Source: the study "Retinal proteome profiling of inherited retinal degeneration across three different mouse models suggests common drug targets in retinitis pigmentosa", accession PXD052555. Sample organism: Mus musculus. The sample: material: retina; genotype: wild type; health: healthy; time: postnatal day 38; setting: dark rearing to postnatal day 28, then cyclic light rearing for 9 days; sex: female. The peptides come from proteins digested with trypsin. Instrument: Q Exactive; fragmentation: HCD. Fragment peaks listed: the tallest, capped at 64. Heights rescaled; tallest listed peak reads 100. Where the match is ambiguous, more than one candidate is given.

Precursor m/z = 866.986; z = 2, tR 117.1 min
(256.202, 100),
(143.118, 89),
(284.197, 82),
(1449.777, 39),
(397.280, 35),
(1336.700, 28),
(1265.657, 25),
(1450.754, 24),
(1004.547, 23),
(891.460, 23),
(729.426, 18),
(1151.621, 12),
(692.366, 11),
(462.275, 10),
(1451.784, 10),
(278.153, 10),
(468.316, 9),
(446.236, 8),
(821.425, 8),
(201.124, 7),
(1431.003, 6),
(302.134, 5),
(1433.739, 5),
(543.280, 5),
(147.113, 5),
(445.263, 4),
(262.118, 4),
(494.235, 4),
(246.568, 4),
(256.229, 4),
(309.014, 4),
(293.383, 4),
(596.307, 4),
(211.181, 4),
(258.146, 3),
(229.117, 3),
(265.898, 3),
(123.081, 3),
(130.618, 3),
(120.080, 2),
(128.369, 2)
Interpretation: (cam)-ILLANFLAQTEALMK - 70%
Measured neutral mass: 1731.957 Da
Annotated peaks:
120.080  imm(F)
143.118  a1
147.113  y1
256.202  a2
262.118  NF internal
278.153  y2
284.197  b2
302.134  TEA internal
397.280  b3
446.236  y8^2
462.275  y4
468.316  b4
692.366  y6
729.426  b6
891.460  y8
1004.547  y9
1151.621  y10
1265.657  y11
1336.700  y12
1449.777  y13